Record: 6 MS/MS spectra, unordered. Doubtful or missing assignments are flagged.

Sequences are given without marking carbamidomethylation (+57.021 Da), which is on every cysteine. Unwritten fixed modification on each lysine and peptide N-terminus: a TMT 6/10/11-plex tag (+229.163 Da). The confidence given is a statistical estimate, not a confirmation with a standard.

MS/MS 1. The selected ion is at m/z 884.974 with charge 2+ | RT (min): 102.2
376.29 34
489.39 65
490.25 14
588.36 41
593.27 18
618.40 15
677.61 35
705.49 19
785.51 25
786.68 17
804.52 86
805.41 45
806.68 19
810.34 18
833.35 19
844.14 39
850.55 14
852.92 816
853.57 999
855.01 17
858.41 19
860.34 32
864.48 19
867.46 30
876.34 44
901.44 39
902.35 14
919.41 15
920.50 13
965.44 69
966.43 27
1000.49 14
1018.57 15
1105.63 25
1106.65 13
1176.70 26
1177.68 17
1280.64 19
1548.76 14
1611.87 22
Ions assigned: y1 +K at 376.29 | y2 +L at 489.39 | y3 +E at 618.40 | y4 +S at 705.49 | y5 +V at 804.52 | y8 +SVD at 1105.63 | y9 +A at 1176.70 | b3 +SM[Oxidation]E at 593.27 | b7 at 965.44 | b10 +VSE at 1280.64 | y6-H2O at 901.44 | y2+i at 490.25 | y5+i at 805.41 | y6-H2O+i at 902.35 | b7+i at 966.43 | y8+i at 1106.65 | y9+i at 1177.68
Candidates, best first:
1. SM[Oxidation]EASVDVSELK (99%)

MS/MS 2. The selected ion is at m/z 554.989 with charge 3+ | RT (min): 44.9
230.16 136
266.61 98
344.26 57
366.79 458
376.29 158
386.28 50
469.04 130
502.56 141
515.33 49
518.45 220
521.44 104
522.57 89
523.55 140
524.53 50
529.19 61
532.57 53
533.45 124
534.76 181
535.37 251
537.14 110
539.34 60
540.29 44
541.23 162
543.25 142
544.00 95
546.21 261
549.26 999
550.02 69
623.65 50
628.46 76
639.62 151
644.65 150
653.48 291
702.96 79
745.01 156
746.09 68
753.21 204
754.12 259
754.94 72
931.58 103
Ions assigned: y1 +K at 376.29 | y2 +R at 532.57 | y2²⁺ at 266.61 | y4²⁺ +AE at 366.79 | y7²⁺ +SSE at 518.45 | y9²⁺ +LE at 639.62 | b1 +R at 386.28 | b3 +LE at 628.46 | b6 +SSE at 931.58 | b9²⁺ +AER at 644.65 | y2-NH3 at 515.33 | precursor-H2O³⁺ at 549.26
Candidates, best first:
1. RLESSEAERK (99%)

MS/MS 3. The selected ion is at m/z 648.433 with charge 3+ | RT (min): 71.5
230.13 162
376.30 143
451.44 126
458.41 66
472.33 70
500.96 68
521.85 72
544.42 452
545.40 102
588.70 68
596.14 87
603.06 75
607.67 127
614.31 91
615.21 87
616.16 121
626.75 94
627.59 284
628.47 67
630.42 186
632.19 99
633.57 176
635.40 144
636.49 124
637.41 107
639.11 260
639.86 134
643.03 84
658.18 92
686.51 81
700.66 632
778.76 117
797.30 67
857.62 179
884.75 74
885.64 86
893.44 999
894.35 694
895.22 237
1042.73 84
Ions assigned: y1 +K at 376.30 | y3 +PA at 544.42 | y4²⁺ +K at 451.44 | y5²⁺ +V at 500.96 | y7²⁺ +NI at 614.31 | b4²⁺ at 472.33 | b5 +V at 1042.73 | b5²⁺ at 521.85 | b6²⁺ +K at 700.66 | y3+i at 545.40
Candidates, best first:
1. KENIVKPAK (99%)

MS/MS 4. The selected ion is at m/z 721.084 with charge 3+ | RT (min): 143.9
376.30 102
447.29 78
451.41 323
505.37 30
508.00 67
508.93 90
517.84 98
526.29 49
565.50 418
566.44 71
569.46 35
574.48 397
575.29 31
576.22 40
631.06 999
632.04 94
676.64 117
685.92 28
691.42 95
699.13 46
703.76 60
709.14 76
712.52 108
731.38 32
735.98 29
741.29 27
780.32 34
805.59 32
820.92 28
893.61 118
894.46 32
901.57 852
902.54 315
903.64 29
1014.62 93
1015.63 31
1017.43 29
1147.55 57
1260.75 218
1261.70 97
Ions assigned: y1 +K at 376.30 | y2 +A at 447.29 | y4 +DE at 691.42 | y6 +PI at 901.57 | y6²⁺ at 451.41 | y7 +I at 1014.62 | y7²⁺ at 508.00 | b5 at 805.59 | b7²⁺ +QT at 517.84 | b8 +L at 1147.55 | b8²⁺ at 574.48 | b9 +I at 1260.75 | b9²⁺ at 631.06 | b14²⁺ at 893.61 | b7-H2O²⁺ at 508.93 | b8-H2O²⁺ at 565.50 | y6+i at 902.54 | y7+i at 1015.63 | b9+i at 1261.70
Candidates, best first:
1. LIM[Oxidation]AMQTLIPIDEAK (50%)
2. LIMAM[Oxidation]QTLIPIDEAK (45%)
Too few site-determining ions to place the modification firmly.

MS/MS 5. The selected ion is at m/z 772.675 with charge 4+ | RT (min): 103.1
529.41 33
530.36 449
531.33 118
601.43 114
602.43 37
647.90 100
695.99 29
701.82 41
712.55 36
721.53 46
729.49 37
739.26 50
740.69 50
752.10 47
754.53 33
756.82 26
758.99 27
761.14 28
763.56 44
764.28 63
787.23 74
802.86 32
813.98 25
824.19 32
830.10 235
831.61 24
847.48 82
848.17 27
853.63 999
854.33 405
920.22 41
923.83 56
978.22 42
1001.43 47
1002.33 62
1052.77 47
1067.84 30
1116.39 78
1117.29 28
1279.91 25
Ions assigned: y3 +PGK at 530.36 | y4 +A at 601.43 | y5 +Q at 729.49 | y12²⁺ at 824.19 | b10²⁺ at 721.53 | b13²⁺ +YSM[Oxidation] at 920.22 | b16²⁺ +YTQ at 1116.39 | b19²⁺ +QQA at 1279.91 | y3+i at 531.33 | y4+i at 602.43
Candidates, best first:
1. KPQTVAASSIYSM[Oxidation]YTQQQAPGK (90%)

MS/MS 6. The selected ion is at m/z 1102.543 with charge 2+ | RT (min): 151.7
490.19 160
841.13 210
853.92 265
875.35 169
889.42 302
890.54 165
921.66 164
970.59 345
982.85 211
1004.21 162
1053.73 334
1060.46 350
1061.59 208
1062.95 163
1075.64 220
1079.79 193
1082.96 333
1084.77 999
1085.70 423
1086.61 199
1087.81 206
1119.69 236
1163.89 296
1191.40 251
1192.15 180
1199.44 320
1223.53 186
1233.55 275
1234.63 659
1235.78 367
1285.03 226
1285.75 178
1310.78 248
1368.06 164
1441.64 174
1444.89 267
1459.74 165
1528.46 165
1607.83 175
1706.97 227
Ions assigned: y8 at 970.59 | y12 at 1441.64 | b8 at 1119.69 | b9 +D at 1234.63 | b11 +PI at 1444.89 | b13 +YV at 1706.97 | b12 or y14-H2O at 1607.83 | b9+i at 1235.78
Candidates, best first:
1. DSFLADQLDPIYVAYNM (90%)

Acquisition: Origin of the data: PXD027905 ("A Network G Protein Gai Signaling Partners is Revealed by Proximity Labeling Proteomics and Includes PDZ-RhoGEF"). The sample analysed here came from Homo sapiens. The peptides come from proteins digested with trypsin. Acquisition details: instrument Orbitrap Fusion, fragmentation CID. Fragment m/z values are accurate only to about 0.5.